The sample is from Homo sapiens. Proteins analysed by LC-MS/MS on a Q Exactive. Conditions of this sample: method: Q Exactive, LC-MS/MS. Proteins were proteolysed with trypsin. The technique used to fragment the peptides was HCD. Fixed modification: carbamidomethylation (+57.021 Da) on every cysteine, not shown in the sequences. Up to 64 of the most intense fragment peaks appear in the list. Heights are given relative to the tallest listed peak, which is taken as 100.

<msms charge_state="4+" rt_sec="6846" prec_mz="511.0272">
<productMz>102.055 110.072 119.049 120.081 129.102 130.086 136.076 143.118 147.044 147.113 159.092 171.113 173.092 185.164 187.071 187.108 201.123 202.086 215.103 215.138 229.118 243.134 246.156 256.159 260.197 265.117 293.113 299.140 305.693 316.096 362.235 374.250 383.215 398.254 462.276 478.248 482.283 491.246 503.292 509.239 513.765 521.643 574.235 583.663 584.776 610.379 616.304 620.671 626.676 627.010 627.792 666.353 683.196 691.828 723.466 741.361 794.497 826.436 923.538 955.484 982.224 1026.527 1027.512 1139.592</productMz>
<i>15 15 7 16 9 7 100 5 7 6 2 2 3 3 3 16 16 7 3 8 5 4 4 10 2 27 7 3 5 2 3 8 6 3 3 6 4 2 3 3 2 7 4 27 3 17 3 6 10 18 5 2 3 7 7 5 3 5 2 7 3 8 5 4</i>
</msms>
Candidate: YEGEIRQLEEALVHARK 99%
Theoretical neutral mass: 2040.0752 Da | Mass error: +2.2 ppm | Explained intensity: 62% | Cleavages seen: 10 of 16 | Source protein: Cingulin-like protein 1 (CGNL1, Q0VF96)
Ions assigned: 147.113 y1, 374.250 y3, 256.159 y4++, 610.379 y5, 305.693 y5++, 723.466 y6, 362.235 y6++, 794.497 y7, 923.538 y8, 462.276 y8++, 521.643 y13+++, 583.663 y15+++, 626.676 y16+++, 293.113 b2, 129.102 y1-H2O, 130.086 y1-NH3, 265.117 a2, 187.071 EG internal, 215.138 EI-CO internal, 243.134 EI internal, 398.254 IRQ internal, 102.055 E immonium, 110.072 H immonium, 136.076 Y immonium, 627.010 y16+++ M+1